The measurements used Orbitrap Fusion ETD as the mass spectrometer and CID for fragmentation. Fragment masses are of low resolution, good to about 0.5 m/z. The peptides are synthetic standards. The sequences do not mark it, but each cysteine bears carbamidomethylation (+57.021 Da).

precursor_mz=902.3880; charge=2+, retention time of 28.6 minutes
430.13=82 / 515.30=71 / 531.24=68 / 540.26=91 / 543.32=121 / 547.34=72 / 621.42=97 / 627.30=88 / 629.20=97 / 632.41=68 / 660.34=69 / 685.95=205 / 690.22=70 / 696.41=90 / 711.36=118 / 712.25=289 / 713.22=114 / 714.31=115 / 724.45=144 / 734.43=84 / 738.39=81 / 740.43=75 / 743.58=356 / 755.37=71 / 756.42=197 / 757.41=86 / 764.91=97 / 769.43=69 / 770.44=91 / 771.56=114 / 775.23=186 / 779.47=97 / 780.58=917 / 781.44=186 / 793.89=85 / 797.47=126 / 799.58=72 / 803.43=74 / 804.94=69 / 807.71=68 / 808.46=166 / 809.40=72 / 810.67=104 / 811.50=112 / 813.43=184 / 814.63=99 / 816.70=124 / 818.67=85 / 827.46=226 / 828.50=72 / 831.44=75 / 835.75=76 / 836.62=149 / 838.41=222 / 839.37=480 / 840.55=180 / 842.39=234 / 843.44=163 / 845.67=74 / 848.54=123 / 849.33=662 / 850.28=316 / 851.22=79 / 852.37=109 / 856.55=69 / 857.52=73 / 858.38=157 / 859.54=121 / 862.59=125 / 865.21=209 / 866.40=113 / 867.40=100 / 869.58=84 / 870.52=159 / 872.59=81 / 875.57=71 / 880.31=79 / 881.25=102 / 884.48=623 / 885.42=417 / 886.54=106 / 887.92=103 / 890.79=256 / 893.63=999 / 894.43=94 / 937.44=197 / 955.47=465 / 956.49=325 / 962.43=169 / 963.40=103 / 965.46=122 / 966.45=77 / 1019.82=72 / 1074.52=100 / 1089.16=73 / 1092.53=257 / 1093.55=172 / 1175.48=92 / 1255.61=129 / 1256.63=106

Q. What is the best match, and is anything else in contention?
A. {"EDIRDNVIHYDDEGGG": "very likely"}

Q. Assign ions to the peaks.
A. 712.25 is y7 | 849.33 is y8 | 962.43 is y9 | 1175.48 is y11 | 780.58 is y14²⁺ | 629.20 is b5 | 842.39 is b7 | 955.47 is b8 | 1092.53 is b9 | 1255.61 is b10 | 743.58 is b12²⁺ | 831.44 is y8-H2O | 937.44 is b8-H2O | 1074.52 is b9-H2O | 893.63 is precursor-H2O²⁺ | 713.22 is y7 M+1 | 843.44 is b7 M+1 | 850.28 is y8 M+1 | 956.49 is b8 M+1 | 963.40 is y9 M+1 | 1093.55 is b9 M+1 | 1256.63 is b10 M+1

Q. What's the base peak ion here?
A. You are looking at precursor-H2O²⁺ at m/z 893.63, which corresponds to the whole peptide after loss of water.

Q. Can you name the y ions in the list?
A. y7, y8, y9, y11 and y14.

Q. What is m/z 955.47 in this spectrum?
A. Peak m/z 955.47 -> b8: the first 8 residues (EDIRDNVI), charge 1+.

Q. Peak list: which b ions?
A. b5, b7, b8, b9, b10 and b12.